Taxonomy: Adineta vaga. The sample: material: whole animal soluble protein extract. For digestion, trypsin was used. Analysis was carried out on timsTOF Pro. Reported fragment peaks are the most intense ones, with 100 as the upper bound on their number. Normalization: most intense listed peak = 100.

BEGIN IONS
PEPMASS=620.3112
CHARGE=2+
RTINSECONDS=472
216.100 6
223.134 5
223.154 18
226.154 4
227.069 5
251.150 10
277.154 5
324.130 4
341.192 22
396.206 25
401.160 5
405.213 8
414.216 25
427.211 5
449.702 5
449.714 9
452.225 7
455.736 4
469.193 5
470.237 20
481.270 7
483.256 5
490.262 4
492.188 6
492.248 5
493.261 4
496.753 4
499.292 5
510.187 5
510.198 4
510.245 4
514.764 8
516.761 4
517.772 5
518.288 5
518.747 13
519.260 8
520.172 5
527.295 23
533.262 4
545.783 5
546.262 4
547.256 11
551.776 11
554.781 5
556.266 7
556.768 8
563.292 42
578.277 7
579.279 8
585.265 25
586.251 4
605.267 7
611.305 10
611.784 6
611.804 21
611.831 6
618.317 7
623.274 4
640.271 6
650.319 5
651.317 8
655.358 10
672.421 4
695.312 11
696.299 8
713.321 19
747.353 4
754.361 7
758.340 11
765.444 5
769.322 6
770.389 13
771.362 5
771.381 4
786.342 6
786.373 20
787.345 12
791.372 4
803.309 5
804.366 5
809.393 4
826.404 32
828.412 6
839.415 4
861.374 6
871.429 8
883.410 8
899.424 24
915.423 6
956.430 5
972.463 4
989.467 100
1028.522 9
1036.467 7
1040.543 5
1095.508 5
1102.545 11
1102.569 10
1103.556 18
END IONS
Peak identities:
mz,ion
341.192,y3 +HGK
470.237,y4 +E
585.265,y5 +D
713.321,y6 +Q
826.404,y7 +L
989.467,y8 +Y
1102.545,y9 +L
551.776,y9(2+)
251.150,b2 +HL
414.216,b3 +Y
527.295,b4 +L
655.358,b5 +Q
770.389,b6 +D
899.424,b7 +E
1036.467,b8 +H
518.747,b8(2+)
547.256,b9(2+) +G
452.225,y4-18
695.312,y6-18
696.299,y6-17
809.393,y7-17
396.206,b3-18
223.154,a2
871.429,a7
611.305,parent-18(2+)
611.804,parent-17(2+)
277.154,LY internal
324.130,EHG internal
405.213,YLQ internal
Candidate sequences:
  HLYLQDEHGK	99%
Modified residues: none | Calculated mass: 1238.6044 Da | Explained intensity: 52% | Bonds covered: 9 of 9 | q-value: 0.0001 | Observed mass: 1238.608 Da | Order taken from the database: none